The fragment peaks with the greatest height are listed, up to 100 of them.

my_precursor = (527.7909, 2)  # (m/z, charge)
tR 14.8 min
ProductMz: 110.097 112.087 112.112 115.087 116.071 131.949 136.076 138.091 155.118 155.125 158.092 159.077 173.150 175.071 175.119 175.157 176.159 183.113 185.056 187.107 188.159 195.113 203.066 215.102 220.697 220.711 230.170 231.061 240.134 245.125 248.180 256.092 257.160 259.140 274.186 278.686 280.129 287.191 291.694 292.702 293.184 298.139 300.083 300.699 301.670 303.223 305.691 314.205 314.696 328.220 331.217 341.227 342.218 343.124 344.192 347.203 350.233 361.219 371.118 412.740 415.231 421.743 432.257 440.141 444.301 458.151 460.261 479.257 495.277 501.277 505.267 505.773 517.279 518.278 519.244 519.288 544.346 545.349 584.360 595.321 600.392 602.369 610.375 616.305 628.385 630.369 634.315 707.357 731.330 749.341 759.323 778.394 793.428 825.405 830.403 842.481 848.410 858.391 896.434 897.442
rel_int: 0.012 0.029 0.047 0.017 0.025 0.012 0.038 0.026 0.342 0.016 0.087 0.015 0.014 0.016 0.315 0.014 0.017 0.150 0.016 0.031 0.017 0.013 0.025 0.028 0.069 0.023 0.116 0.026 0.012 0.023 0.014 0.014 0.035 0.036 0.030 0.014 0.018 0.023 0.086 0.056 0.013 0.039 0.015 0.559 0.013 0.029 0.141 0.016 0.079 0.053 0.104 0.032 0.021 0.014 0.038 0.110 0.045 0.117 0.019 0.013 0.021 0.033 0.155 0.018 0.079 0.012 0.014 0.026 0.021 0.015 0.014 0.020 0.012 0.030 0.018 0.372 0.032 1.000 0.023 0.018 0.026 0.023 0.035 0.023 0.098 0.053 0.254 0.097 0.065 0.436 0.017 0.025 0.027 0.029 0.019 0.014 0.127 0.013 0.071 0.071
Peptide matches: {"[TMT6plex]-TEGIYSR": "90%"}
Modified residues: a TMT 6/10/11-plex tag on the N-terminus
Chemical formula: C43[13C]4H76N11[15N]O15
Monoisotopic mass: 1053.5658 Da
Share of listed intensity explained: 13%
Bond coverage: 6 of 6
Protein: Phenylacetate--CoA ligase (DQK91_10110, A0A6P1ZHX6)
Protein positions: 7-13
Organism: Oceanidesulfovibrio marinus
Neutral mass: 1053.567 Da
Peak annotations:
R-17 immonium: 112.09
Y immonium: 136.08
y1-17: 158.09
y1: 175.12
tag ion: 230.17
y2-17: 245.13
a1: 303.22
b1: 331.22
b2: 460.26
b3: 517.28
y5: 595.32
a4: 602.37
b4: 630.37
b5: 793.43

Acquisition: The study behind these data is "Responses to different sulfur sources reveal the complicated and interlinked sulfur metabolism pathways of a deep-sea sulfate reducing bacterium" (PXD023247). Species of origin: Oceanidesulfovibrio marinus. Sample conditions: run type: fraction series; strain: CS1; material: cells. The proteins were cleaved with trypsin. Instrument = Q Exactive Plus; fragmentation = HCD.